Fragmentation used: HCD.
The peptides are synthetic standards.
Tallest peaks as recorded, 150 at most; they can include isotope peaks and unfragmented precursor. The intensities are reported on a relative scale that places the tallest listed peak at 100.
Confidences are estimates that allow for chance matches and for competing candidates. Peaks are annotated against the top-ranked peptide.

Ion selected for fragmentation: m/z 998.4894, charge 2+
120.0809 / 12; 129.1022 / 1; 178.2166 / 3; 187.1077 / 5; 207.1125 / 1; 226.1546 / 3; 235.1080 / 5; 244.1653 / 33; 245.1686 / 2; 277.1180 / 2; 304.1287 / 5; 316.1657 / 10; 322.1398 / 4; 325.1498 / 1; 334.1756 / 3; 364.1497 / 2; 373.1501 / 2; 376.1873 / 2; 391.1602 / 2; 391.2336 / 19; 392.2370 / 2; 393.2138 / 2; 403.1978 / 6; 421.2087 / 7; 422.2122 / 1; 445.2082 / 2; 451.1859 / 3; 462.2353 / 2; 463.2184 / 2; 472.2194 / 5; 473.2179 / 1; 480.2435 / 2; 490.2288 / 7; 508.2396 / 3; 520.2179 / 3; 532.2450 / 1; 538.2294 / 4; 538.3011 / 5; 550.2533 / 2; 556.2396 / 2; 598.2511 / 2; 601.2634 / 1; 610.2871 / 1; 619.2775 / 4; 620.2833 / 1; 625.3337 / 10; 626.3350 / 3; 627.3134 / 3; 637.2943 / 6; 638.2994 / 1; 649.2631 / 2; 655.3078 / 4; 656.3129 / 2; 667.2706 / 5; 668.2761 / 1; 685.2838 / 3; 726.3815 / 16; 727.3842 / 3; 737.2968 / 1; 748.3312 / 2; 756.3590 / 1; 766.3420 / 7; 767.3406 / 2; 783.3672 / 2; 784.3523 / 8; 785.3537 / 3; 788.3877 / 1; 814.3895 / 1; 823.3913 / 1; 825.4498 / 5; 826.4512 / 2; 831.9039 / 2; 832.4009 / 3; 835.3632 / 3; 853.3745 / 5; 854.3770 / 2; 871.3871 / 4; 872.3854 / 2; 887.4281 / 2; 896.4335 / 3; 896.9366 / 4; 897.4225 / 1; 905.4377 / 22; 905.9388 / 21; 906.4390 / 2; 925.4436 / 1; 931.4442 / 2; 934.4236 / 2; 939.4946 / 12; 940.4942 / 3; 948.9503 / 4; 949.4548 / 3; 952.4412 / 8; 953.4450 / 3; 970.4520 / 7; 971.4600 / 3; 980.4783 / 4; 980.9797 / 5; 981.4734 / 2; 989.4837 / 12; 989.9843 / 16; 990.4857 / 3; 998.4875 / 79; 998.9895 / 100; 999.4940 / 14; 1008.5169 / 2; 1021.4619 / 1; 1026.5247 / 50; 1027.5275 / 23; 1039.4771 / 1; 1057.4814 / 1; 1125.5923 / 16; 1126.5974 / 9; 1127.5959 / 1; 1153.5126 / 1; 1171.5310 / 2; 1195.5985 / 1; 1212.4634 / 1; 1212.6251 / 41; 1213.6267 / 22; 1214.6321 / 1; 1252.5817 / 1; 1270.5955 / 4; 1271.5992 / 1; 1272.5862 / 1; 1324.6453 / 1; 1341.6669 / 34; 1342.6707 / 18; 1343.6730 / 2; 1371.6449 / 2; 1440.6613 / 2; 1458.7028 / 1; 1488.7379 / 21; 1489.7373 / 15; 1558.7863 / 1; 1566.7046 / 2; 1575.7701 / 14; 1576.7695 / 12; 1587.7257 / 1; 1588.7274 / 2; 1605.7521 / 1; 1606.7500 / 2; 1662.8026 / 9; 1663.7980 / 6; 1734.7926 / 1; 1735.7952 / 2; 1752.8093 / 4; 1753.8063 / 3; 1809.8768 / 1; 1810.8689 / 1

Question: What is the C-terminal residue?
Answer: K = lysine.

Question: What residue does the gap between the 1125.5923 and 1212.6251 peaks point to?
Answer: With a residue mass of 87.0320, serine (S) matches the gap of 87.0328.

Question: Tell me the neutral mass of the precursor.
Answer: Using (m/z − 1.00728) × 2, the mass is 1994.964 Da.

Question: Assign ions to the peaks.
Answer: y2 +PK 244.1653 | y3 +F 391.2336 | y4 +F 538.3011 | y5 +S 625.3337 | y6 +T 726.3815 | y7 +V 825.4498 | y8 +N 939.4946 | y9 +S 1026.5247 | y10 +V 1125.5923 | y11 +S 1212.6251 | y12 +E 1341.6669 | y13 +F 1488.7379 | y14 +S 1575.7701 | y14²⁺ 788.3877 | y15 +S 1662.8026 | y15²⁺ 831.9039 | y16 +F 1809.8768 | y16²⁺ 905.4377 | y17²⁺ +S 948.9503 | b2 +VS 187.1077 | b3 +F 334.1756 | b4 +S 421.2087 | b5 +S 508.2396 | b6 +F 655.3078 | b7 +E 784.3523 | b8 +S 871.3871 | b9 +V 970.4520 | b10 +S 1057.4814 | b11 +N 1171.5310 | b12 +V 1270.5955 | b13 +T 1371.6449 | b15 +SF 1605.7521 | b16 +F 1752.8093 | y1-H2O 129.1022 | y2-H2O 226.1546 | y9-H2O 1008.5169 | y11-NH3 1195.5985 | y12-NH3 1324.6453 | y15-NH3²⁺ 823.3913 | y16-H2O²⁺ 896.4335 | b3-H2O 316.1657 | b4-H2O 403.1978 | b5-H2O 490.2288 | b6-H2O 637.2943 | b7-H2O 766.3420 | b8-H2O 853.3745 | b9-H2O 952.4412 | b10-H2O 1039.4771 | b11-H2O 1153.5126 | b12-H2O 1252.5817 | b14-H2O 1440.6613 | b15-H2O 1587.7257 | b15-NH3 1588.7274 | b16-H2O 1734.7926 | a4 393.2138 | a5 480.2435 | a6 627.3134 | a7 756.3590 | p-H2O²⁺ 989.4837 | p²⁺ 998.4875 | internal SF-CO 207.1125 | internal SF 235.1080 | internal FE 277.1180 | internal SFS-H2O 304.1287 | internal SFS 322.1398 | internal SFE 364.1497 | internal FESV 463.2184 | Imm-F 120.0809 | y2 13C 245.1686 | y3 13C 392.2370 | b4 13C 422.2122 | y5 13C 626.3350 | b6-H2O 13C 638.2994 | b6 13C 656.3129 | y6 13C 727.3842 | b7-H2O 13C 767.3406 | b7 13C 785.3537 | y7 13C 826.4512 | y15²⁺ 13C 832.4009 | b8-H2O 13C 854.3770 | b8 13C 872.3854 | y16-H2O²⁺ 13C 896.9366 | y16²⁺ 13C 905.9388 | y16²⁺ 13C2 906.4390 | y8 13C 940.4942 | y17²⁺ 13C 949.4548 | b9-H2O 13C 953.4450 | b9 13C 971.4600 | p-H2O²⁺ 13C 989.9843 | p-H2O²⁺ 13C2 990.4857 | p²⁺ 13C 998.9895 | p²⁺ 13C2 999.4940 | y9 13C 1027.5275 | y10 13C 1126.5974 | y10 13C2 1127.5959 | y11 13C 1213.6267 | y11 13C2 1214.6321 | b12 13C 1271.5992 | y12 13C 1342.6707 | y12 13C2 1343.6730 | y13 13C 1489.7373 | y14 13C 1576.7695 | b15 13C 1606.7500 | y15 13C 1663.7980 | b16-H2O 13C 1735.7952 | b16 13C 1753.8063 | y16 13C 1810.8689

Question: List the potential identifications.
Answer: VSFSSFESVSNVTSFFPK
Chance of being right: 99%
Could also be: none in contention